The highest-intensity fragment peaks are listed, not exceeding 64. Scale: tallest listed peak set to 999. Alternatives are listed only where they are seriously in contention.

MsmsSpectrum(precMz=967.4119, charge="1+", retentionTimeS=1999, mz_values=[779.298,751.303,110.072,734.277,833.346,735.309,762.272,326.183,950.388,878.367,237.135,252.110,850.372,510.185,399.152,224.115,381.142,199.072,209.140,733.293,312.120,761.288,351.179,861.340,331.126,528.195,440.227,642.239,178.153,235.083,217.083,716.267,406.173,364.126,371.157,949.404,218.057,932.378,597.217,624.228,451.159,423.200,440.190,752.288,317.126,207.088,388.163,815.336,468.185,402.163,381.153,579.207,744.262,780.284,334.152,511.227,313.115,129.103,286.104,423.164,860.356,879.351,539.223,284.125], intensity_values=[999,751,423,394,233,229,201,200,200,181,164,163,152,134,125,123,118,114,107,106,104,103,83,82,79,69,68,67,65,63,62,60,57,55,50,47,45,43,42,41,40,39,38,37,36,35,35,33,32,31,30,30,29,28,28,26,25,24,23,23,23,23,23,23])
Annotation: 326.18 y3 +HVA, 440.23 y4 +N, 312.12 b3 +(-17.03)-QEA, 399.15 b4 +S, 528.20 b5 +E, 642.24 b6 +N, 779.30 b7 +H, 878.37 b8 +V, 423.20 y4-NH3, 381.14 b4-H2O, 510.19 b5-H2O, 624.23 b6-H2O, 761.29 b7-H2O, 762.27 b7-NH3, 860.36 b8-H2O, 861.34 b8-NH3, 284.13 a3, 371.16 a4, 751.30 a7, 850.37 a8, 949.40 p-H2O, 950.39 p-NH3, 199.07 int SE-H2O, 209.14 int HV-CO, 217.08 int SE, 224.12 int NH-CO, 237.14 int HV, 252.11 int NH, 313.12 int SEN-H2O, 331.13 int SEN, 351.18 int NHV, 381.15 int ENH, 402.16 int ASEN, 468.19 int SENH, 110.07 immonium H
Proposed peptides:
* (-17.03)-QEASENHVA (very strong)
PTMs: cyclisation to pyroglutamate on the N-terminus | Precursor mass error: +0.3 ppm | Matched intensity: 73% | Bond coverage: 6 of 8 | Source protein: Ribonucleases P/MRP protein subunit POP1 (POP1, Q99575) | Neutral mass: 966.405 Da | Order not fixed by the main ion series: Q1-A3

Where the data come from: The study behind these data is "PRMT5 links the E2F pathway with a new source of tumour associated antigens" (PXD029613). The material is from Homo sapiens. Experimental condition: strain: HCT116; material: colon cancer cells. These peptides were analyzed without prior protease digestion. MS/MS acquired on Orbitrap Fusion Lumos.